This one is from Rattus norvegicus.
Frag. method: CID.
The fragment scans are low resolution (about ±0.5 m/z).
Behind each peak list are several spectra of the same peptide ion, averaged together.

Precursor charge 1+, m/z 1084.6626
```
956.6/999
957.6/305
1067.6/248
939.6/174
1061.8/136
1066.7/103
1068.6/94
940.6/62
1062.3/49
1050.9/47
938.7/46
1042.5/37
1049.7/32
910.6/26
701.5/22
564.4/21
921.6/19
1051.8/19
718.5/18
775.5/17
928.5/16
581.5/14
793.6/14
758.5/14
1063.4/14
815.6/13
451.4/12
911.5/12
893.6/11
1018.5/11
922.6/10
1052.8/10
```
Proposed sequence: RIVVLHGYK
P(correct): 0.99
PTMs: none
Explained intensity: 13%
Cleavages seen: 0 of 8
From protein: Cytochrome P450 2E1 (Cyp2e1, P05182)
Stretches of unproven order: R1-K9
Marked peaks: precursor-H2O at 1066.7, precursor-NH3 at 1067.6